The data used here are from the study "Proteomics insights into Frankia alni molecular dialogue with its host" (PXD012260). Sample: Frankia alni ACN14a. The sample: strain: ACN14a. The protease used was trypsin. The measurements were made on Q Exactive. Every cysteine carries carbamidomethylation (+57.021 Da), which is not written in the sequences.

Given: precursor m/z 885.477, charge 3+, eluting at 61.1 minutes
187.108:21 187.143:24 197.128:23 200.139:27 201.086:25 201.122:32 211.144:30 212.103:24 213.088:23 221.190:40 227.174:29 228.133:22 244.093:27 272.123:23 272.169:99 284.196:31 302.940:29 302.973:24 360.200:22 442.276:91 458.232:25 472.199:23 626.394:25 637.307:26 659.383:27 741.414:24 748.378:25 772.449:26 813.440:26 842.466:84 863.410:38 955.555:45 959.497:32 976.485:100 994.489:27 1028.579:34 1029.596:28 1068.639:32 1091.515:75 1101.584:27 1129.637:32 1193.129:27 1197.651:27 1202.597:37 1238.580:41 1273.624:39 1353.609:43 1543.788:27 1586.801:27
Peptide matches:
* NLSGKPEGFDVEIAEIITDALGIPR (confidence 90%)
Modified residues: none; Share of listed intensity explained: 33%; Backbone bonds with an ion: 9 of 24; Taxon: Frankia alni; Measured neutral mass: 2653.409 Da
Peaks accounted for: y2 at 272.169, y4 at 442.276, y6 at 626.394, y7 at 741.414, y8 at 842.466, y9 at 955.555, y10 at 1068.639, b2 at 228.133, b12 at 1273.624, b12^2 at 637.307, b15 at 1586.801, a2 at 200.139, LGI internal at 284.196